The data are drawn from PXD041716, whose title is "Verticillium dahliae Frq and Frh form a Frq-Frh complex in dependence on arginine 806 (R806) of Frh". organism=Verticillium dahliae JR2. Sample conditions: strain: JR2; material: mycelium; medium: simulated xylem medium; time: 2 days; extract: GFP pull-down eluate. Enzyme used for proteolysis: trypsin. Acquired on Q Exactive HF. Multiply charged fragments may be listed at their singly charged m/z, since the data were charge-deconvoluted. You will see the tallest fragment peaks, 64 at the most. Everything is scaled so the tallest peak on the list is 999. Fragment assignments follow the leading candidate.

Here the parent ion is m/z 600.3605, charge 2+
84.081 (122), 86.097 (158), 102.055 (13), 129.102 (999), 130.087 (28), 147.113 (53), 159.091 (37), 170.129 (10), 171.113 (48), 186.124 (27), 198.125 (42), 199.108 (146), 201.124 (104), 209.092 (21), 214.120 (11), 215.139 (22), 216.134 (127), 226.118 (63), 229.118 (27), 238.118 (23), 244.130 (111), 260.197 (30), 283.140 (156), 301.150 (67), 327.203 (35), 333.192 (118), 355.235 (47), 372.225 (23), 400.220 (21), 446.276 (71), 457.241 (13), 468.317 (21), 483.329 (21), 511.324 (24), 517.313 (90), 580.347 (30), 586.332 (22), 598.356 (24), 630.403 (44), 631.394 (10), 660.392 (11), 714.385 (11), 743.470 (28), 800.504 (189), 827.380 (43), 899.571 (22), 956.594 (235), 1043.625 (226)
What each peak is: y1+ +K at 147.113, y2+ +W at 333.192, y3+ +L at 446.276, y4+ +A at 517.313, y5+ +L at 630.403, y7+ +GL at 800.504, y8+ +V at 899.571, y9+ +G at 956.594, y10+ +S at 1043.625, b2+ +(+57.02)-VS at 244.130, b3+ +G at 301.150, b4+ +V at 400.220, b5+ +G at 457.241, y1-NH3+ at 130.087, b2-H2O+ at 226.118, b3-H2O+ at 283.140, a1+ at 129.102, a2+ at 216.134, a4+ at 372.225, internal GL at 171.113, internal GVG at 214.120, internal GVGL at 327.203, internal GLLA at 355.235, imm. K-NH3 at 84.081, imm. L/I at 86.097, imm. W at 159.091
Candidates:
* (+57.02)-VSGVGLLALWK (probable)
Modified residues: carbamidomethylation on the N-terminus | Formula: C57H94N14O14 | Monoisotopic mass: 1198.7074 Da | Share of listed intensity explained: 81% | Bond coverage: 10 of 10 | Observed mass: 1198.706 Da | Order taken from the database: none